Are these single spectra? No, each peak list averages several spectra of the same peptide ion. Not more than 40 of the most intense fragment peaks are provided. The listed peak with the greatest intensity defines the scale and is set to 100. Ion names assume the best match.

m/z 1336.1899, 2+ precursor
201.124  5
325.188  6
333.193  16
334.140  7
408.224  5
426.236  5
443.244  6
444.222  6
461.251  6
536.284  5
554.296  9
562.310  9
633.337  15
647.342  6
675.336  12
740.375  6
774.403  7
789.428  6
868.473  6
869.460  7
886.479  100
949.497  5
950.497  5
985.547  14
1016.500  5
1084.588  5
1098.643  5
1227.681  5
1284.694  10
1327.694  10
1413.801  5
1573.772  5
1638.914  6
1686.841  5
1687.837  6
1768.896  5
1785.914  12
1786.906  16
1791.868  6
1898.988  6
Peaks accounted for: 201.124: a2+ | 325.188: PGVA internal | 333.193: y2+ | 334.140: FEG internal | 426.236: PGVAT internal | 443.244: y3-H2O+ | 444.222: y3-NH3+ | 461.251: y3+ | 554.296: PGVATQ internal | 562.310: y4+ | 633.337: y5+ | 647.342: a6+ | 675.336: b6+ | 774.403: b7+ | 789.428: y7+ | 868.473: y8-H2O+ | 869.460: y8-NH3+ | 886.479: y8+ | 949.497: y17++ | 985.547: y9+ | 1016.500: b9+ | 1098.643: y10+ | 1227.681: y11+ | 1284.694: y12+ | 1327.694: precursor-NH3++ | 1573.772: b14+ | 1686.841: b15+ | 1687.837: b15+ 13C | 1768.896: b16-NH3+ | 1785.914: b16+ | 1786.906: b16+ 13C
Putative peptide: DLFEGLVNQNEKGEIVPGVATQWK
Estimated confidence: 99%
Calculated monoisotopic mass: 2670.3653 Da
Share of listed intensity explained: 87%
Protein: Periplasmic murein peptide-binding protein MppA (mppA, P77348)
Stretches of unproven order: D1-L6, N8-Q9, N10-K12, G18-V19, W23-K24

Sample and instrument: Source organism: Escherichia coli. Fragmentation by HCD.